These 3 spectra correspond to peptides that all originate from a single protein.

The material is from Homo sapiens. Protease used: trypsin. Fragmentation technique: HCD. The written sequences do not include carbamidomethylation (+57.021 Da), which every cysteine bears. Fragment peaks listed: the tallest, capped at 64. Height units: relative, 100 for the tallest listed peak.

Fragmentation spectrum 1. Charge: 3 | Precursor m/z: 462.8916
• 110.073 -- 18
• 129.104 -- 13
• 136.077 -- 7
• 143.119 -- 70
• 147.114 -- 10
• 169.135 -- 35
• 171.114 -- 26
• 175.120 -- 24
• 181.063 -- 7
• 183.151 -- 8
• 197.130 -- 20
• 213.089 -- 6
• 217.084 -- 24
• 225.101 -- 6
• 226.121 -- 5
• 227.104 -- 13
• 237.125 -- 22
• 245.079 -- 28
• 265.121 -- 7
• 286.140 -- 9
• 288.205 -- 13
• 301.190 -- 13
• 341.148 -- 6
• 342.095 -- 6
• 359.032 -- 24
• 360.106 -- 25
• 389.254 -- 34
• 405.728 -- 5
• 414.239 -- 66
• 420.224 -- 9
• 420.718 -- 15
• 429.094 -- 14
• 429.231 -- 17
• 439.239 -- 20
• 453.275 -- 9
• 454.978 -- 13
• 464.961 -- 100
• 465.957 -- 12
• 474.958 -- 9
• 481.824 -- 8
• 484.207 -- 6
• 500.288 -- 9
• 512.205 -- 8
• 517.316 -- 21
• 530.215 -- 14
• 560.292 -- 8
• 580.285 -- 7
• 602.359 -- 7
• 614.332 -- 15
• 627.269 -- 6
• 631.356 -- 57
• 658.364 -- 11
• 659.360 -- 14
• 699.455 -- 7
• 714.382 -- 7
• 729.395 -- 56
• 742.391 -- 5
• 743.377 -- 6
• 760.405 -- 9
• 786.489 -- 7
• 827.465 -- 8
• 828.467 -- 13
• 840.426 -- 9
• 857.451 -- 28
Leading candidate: AVDEDPENQTLR (confidence 0.99)
Interpreted peaks:
mz,ion
143.119,a2
631.356,y5
389.254,y3
857.451,y7
171.114,b2
360.106,internal-DED
175.120,y1
517.316,y4
429.231,y7²⁺
420.718,y7-NH3²⁺
614.332,y5-NH3
530.215,b5
288.205,y2
286.140,b3
760.405,y6
840.426,y7-NH3
420.224,y7-H2O²⁺
500.288,y4-NH3
512.205,b5-H2O
342.095,internal-DED-H2O
743.377,y6-NH3
341.148,internal-PEN
627.269,b6
742.391,y6-H2O

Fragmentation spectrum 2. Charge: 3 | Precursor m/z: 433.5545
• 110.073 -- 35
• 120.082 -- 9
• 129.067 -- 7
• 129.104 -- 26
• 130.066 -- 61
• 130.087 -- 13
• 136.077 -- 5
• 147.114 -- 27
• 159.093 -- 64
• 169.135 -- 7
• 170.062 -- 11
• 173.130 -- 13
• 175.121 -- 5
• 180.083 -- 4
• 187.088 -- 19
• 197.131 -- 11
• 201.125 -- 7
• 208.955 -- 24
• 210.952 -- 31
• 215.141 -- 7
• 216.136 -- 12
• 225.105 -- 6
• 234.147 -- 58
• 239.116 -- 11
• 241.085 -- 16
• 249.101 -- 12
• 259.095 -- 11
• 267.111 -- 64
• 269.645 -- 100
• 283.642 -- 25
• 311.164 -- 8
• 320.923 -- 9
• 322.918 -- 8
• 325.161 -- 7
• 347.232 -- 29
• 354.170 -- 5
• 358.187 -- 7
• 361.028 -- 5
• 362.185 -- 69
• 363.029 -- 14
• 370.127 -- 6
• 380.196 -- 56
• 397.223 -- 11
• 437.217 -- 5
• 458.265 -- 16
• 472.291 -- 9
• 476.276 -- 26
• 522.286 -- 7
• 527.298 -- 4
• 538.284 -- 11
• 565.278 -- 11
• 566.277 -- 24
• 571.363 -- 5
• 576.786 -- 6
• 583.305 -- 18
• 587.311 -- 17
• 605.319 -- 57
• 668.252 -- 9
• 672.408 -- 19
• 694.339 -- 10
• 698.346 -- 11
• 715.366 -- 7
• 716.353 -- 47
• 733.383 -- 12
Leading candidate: HELWQEELSK (confidence 0.99)
Interpreted peaks:
mz,ion
362.185,b3-H2O
267.111,b2
159.093,imm(W)
234.147,y2
605.319,y5
380.196,b3
716.353,y6-NH3
110.073,imm(H)
347.232,y3
147.114,y1
476.276,y4
129.104,y1-H2O
283.642,b4²⁺
566.277,b4
587.311,y5-H2O
241.085,internal-EE-H2O
458.265,y4-H2O
173.130,internal-LS-CO
130.087,y1-NH3
733.383,y6
249.101,b2-H2O
216.136,y2-H2O
538.284,a4
259.095,internal-EE
239.116,a2
694.339,b5
358.187,y6-H2O²⁺
201.125,internal-LS
715.366,y6-H2O

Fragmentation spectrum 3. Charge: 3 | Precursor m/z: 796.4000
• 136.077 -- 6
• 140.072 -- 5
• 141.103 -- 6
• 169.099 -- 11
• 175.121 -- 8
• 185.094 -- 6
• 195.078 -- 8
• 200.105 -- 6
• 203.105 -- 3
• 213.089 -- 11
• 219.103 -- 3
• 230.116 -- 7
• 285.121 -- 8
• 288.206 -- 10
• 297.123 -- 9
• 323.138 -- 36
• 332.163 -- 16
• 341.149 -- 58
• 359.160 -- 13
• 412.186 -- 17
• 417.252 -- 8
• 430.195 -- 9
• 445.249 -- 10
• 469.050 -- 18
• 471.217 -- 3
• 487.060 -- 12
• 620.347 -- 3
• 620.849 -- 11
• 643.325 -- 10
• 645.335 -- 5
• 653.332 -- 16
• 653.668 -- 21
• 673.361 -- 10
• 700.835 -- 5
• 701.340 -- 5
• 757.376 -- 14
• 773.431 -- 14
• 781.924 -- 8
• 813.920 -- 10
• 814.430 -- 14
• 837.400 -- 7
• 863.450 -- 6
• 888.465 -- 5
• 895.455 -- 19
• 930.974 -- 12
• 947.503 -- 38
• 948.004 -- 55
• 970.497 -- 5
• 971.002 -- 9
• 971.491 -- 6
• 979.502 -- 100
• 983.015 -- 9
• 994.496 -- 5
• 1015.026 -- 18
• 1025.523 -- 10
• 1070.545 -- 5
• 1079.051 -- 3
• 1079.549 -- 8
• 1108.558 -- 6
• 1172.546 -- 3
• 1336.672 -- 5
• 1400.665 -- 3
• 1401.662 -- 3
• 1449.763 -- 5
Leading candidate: ETQAPAYLIDLM(ox)HDKNNEIR (confidence 0.99)
Interpreted peaks:
mz,ion
979.502,y16²⁺
341.149,b3-H2O
948.004,y16-CH4SO²⁺ M+1
947.503,y16-CH4SO²⁺
895.455,y14²⁺
1015.026,y17²⁺
412.186,b4-H2O
332.163,internal-PAY
773.431,y6
757.376,y12²⁺
359.160,b3
930.974,y15²⁺
169.099,internal-AP
213.089,b2-H2O
813.920,y13²⁺
288.206,y2
673.361,internal-PAYLID
643.325,y10²⁺
445.249,internal-PAYL
1025.523,y8
971.002,y16-NH3²⁺
983.015,y17-CH4SO²⁺
430.195,b4
417.252,y3
175.121,y1
781.924,y13-CH4SO²⁺
230.116,internal-TQ
136.077,imm(Y)
200.105,internal-QA
1108.558,y9-CH4SO
141.103,internal-AP-CO
888.465,y7
1070.545,y18-NH3²⁺
701.340,y11²⁺ M+1
700.835,y11²⁺
1449.763,y12-CH4SO
970.497,b9-NH3
1336.672,y11-CH4SO
645.335,y5
1401.662,y11 M+1
1400.665,y11
1079.051,y18²⁺
1172.546,y9
203.105,a2

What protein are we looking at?
Kinesin-associated protein 3 (KIFAP3, Q92845).

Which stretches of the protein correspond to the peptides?
HELWQEELSK (234-243), AVDEDPENQTLR (247-258), ETQAPAYLIDLMHDKNNEIR (631-650).

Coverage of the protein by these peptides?
Residue count: 42 covered of 792 total (5%).